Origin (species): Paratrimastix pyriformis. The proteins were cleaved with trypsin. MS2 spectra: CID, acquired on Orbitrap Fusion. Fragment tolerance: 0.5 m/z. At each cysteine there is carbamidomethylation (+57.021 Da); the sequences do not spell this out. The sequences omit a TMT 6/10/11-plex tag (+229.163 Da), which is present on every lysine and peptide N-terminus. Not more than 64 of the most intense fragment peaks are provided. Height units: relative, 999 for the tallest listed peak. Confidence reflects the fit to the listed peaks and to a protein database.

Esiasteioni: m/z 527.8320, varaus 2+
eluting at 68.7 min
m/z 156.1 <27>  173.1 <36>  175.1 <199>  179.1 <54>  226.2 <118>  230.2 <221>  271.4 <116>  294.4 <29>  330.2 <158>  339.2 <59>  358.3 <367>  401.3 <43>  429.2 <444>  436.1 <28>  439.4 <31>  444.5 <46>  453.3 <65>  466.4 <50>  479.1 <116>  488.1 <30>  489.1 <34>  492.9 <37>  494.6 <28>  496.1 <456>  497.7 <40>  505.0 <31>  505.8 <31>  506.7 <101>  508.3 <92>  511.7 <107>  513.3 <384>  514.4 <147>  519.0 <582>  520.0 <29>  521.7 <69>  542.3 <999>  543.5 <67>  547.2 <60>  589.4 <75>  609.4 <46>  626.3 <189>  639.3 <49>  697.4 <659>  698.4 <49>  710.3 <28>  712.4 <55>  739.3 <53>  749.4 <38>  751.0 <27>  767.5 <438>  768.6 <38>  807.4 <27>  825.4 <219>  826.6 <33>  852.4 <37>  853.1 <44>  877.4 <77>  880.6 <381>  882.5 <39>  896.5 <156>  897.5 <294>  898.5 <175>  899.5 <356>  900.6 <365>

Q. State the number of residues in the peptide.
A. It contains 7 residues.

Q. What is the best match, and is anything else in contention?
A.
1. QALPQLR (confidence 99%)

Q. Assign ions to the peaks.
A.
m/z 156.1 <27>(unassigned)  173.1 <36>(unassigned)  175.1 <199>(y1)  179.1 <54>(unassigned)  226.2 <118>(unassigned)  230.2 <221>(unassigned)  271.4 <116>(unassigned)  294.4 <29>(unassigned)  330.2 <158>(a1)  339.2 <59>(unassigned)  358.3 <367>(b1)  401.3 <43>(a2)  429.2 <444>(b2)  436.1 <28>(unassigned)  439.4 <31>(unassigned)  444.5 <46>(unassigned)  453.3 <65>(unassigned)  466.4 <50>(unassigned)  479.1 <116>(unassigned)  488.1 <30>(unassigned)  489.1 <34>(unassigned)  492.9 <37>(unassigned)  494.6 <28>(unassigned)  496.1 <456>(unassigned)  497.7 <40>(unassigned)  505.0 <31>(unassigned)  505.8 <31>(unassigned)  506.7 <101>(unassigned)  508.3 <92>(unassigned)  511.7 <107>(unassigned)  513.3 <384>(y4)  514.4 <147>(unassigned)  519.0 <582>(parent-H2O++)  520.0 <29>(unassigned)  521.7 <69>(unassigned)  542.3 <999>(b3)  543.5 <67>(b3 13C)  547.2 <60>(unassigned)  589.4 <75>(unassigned)  609.4 <46>(y5-NH3)  626.3 <189>(y5)  639.3 <49>(b4)  697.4 <659>(y6)  698.4 <49>(y6 13C)  710.3 <28>(unassigned)  712.4 <55>(unassigned)  739.3 <53>(unassigned)  749.4 <38>(b5-H2O)  751.0 <27>(unassigned)  767.5 <438>(b5)  768.6 <38>(b5 13C)  807.4 <27>(unassigned)  825.4 <219>(unassigned)  826.6 <33>(unassigned)  852.4 <37>(unassigned)  853.1 <44>(unassigned)  877.4 <77>(unassigned)  880.6 <381>(b6)  882.5 <39>(unassigned)  896.5 <156>(unassigned)  897.5 <294>(unassigned)  898.5 <175>(unassigned)  899.5 <356>(unassigned)  900.6 <365>(unassigned)

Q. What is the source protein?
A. Defective in cullin neddylation protein (PAPYR_403, A0ABQ8UZF0), residues 166 to 172.

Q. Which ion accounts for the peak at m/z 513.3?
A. The annotation at m/z 513.3 is y4, which stands for the last 4 residues (PQLR), charge 1+.

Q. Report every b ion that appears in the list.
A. b1, b2, b3, b4, b5 and b6.